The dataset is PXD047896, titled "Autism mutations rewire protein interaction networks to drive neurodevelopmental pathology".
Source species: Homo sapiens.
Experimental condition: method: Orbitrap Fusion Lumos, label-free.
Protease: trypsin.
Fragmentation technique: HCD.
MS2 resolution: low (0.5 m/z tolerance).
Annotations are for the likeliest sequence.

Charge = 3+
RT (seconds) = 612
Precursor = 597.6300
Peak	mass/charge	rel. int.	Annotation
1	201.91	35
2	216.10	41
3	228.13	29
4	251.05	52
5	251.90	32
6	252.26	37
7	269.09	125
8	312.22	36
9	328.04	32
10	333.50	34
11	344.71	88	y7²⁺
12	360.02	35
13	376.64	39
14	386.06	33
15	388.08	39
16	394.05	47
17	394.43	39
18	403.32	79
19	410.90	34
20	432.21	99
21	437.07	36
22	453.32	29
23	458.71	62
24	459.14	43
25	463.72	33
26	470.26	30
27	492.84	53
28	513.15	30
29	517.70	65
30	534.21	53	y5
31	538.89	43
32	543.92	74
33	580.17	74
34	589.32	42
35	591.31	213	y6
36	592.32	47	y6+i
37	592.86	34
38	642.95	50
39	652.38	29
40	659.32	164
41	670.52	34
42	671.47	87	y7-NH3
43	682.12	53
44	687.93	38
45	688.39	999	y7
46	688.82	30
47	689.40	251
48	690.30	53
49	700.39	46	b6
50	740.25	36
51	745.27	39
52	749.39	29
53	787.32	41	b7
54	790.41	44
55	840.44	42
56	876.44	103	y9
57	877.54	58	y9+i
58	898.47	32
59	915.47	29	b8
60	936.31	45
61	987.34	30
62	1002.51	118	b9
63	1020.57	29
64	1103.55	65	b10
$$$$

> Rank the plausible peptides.
KKQNSNSQSTPGSSGQR 0.99

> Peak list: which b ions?
b6, b7, b8, b9 and b10.